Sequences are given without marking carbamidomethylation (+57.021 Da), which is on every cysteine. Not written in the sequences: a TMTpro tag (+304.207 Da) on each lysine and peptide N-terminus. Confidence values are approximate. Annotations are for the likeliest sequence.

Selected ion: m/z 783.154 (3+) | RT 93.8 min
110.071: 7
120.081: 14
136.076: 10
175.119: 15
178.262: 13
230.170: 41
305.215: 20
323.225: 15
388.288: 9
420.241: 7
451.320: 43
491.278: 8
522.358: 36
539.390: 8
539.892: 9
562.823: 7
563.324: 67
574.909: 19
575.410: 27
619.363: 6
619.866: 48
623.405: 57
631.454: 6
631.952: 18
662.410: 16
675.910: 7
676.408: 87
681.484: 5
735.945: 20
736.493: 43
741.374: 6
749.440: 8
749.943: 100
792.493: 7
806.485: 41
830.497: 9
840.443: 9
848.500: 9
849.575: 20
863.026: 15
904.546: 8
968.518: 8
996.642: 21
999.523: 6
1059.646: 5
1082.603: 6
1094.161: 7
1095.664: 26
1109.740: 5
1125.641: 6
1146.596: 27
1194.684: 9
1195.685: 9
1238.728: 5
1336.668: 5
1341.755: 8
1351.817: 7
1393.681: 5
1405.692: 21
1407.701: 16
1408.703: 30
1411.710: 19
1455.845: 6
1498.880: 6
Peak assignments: y1 +K at 451.320, y2 +A at 522.358, y3 +T at 623.405, y4 +L at 736.493, y5 +I at 849.575, y6 +F at 996.642, b2 +GE at 491.278, b5 +SKD at 1125.641, b5^2+ at 563.324, b6 +L at 1238.728, b6^2+ at 619.866, b7 +L at 1351.817, b7^2+ at 676.408, b8 +F at 1498.880, b8^2+ at 749.943, b9^2+ +I at 806.485, b10^2+ +L at 863.026, b11-H2O^2+ at 904.546, imm. F at 120.081, whole tag at 305.215
Call: GESKDLLFILTAK, probability 99%
Modified residues: only the fixed ones
Bonds covered: 9 of 12
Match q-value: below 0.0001
Protein match: DNA damage-binding protein 1 (Ddb1, Q3U1J4)
Taxon: Mus musculus
Measured neutral mass: 2346.440 Da
Likely interfering peptide: DFSSVFQYLR (2+), giving y1 at 175.119, b4 at 741.374, b5 at 840.443, y8 at 999.523, y9 at 1146.596

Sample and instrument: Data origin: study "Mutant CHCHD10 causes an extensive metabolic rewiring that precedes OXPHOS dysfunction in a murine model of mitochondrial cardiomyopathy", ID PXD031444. Biological source: Mus musculus. Sample details: material: heart. Digested with trypsin. The mass spectrometer used was Orbitrap Fusion Lumos, with HCD as the fragmentation method.